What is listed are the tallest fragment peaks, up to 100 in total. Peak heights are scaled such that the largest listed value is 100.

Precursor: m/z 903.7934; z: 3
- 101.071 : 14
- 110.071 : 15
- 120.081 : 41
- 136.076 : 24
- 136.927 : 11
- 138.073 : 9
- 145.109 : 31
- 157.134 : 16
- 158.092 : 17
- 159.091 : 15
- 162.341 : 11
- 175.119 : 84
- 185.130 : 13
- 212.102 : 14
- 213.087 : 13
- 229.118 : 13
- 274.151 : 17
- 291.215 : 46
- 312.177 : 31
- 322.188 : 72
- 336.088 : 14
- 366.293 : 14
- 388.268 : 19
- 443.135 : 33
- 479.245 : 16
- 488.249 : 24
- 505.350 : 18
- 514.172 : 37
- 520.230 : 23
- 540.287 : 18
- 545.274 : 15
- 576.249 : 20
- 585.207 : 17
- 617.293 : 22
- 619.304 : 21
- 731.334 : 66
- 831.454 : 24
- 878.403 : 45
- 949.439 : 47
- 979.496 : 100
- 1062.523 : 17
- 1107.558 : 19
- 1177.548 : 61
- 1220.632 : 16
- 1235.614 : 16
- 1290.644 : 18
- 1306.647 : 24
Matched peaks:
mz,ion
175.119,y1
312.177,y2
540.287,y4
979.496,y8
1107.558,y9
1235.614,y10
1306.647,y11
274.151,b1
488.249,b3
617.293,b4
731.334,b5
878.403,b6
949.439,b7
1062.523,b8
1177.548,b9
1290.644,b10
158.092,y1-NH3
545.274,y9-H2O²⁺
157.134,int(AI-CO)
185.130,int(AI)
229.118,int(ID)
101.071,Q immonium
110.071,H immonium
120.081,F immonium
145.109,tag ion
Peptide: (+144.10)-EVN(+0.98)ENFAIDLIAQQPVNEVEHR
Estimated confidence: 0.98
Mods: an iTRAQ 4-plex tag on the N-terminus and deamidation on N3
Theoretical neutral mass: 2708.3528 Da
Precursor error: +2.1 ppm
Intensity explained: 62%
Backbone bonds with an ion: 16 of 21
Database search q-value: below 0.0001
Measured neutral mass: 2708.358 Da
Stretches of unproven order: V2-N3, P15-E18, V19-E20

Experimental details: Biological source: Mus musculus. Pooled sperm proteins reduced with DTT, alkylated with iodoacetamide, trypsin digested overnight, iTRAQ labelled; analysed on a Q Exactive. Sample details: material: sperm; itraq mix: Cmtm4 knockout and wild type. Cleaved with trypsin. Instrument: Q Exactive.